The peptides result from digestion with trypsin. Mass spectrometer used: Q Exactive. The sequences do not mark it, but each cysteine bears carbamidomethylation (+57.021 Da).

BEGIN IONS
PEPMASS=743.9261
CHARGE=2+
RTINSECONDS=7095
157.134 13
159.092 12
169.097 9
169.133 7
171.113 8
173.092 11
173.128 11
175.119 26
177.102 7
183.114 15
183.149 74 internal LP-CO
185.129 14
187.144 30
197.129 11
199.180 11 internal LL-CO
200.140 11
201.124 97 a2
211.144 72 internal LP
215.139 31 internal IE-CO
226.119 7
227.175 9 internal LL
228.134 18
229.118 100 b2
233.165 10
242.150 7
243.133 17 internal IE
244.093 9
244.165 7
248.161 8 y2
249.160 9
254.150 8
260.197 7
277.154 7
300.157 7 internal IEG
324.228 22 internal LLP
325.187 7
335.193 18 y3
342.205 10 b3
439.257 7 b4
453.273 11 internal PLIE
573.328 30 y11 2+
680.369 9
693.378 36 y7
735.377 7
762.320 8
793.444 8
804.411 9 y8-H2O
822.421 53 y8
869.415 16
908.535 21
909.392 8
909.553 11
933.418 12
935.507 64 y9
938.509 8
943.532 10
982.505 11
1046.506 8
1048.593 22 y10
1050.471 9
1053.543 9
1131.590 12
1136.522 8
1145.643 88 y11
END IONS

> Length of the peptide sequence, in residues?
14 residues in total.

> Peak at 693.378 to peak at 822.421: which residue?
The step is 129.043; glutamate (E) has residue mass 129.043 and matches it.

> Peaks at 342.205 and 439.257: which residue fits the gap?
Measured gap 97.052 versus residue mass 97.053: a match to proline (P).

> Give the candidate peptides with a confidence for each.
DLLPLIEGTTVSTK
Match confidence: confident

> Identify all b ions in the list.
b2, b3 and b4.